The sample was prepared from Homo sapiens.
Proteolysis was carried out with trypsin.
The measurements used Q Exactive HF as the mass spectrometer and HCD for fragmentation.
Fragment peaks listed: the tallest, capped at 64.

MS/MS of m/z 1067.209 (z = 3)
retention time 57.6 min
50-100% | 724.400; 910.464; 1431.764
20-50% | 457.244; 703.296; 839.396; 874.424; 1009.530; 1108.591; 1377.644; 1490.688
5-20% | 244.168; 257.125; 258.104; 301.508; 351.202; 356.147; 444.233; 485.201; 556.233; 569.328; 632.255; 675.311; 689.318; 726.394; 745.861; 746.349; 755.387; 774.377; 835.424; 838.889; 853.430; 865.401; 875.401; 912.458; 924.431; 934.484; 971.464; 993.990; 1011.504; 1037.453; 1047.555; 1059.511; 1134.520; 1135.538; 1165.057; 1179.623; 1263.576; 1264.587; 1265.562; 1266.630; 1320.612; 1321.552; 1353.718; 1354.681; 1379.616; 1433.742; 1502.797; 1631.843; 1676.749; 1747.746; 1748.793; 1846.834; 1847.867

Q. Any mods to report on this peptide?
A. Negative.

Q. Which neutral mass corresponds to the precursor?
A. Computed: 3198.605 Da. Method: (m/z − 1.00728) × 3.

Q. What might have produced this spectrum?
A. ILTVEDHYYEGGIGEAVSSAVVGEPGITVTH
Conf.: confident
Lower-ranked matches: none in contention

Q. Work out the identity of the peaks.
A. 257.125: y2, 457.244: y4, 724.400: y7, 853.430: y8, 910.464: y9, 1009.530: y10, 1108.591: y11, 1179.623: y12, 1353.718: y14, 971.464: b8, 1263.576: b10, 1320.612: b11, 1377.644: b12, 689.318: b12++, 1490.688: b13, 745.861: b13++, 774.377: b14++, 1676.749: b15, 838.889: b15++, 874.424: b16++, 835.424: y8-H2O, 865.401: b16-H2O++, 1165.057: b23-H2O++, 569.328: PGITVT internal, 839.396: b15++ isotope, 1264.587: b10 isotope

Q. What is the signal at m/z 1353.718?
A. The peak at m/z 1353.718 is the ion y14, which here means the last 14 residues (SSAVVGEPGITVTH), charge 1+.

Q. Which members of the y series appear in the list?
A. y2, y4, y7, y8, y9, y10, y11, y12 and y14.

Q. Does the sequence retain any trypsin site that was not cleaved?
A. None.

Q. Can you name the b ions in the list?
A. b8, b10, b11, b12, b13, b14, b15 and b16.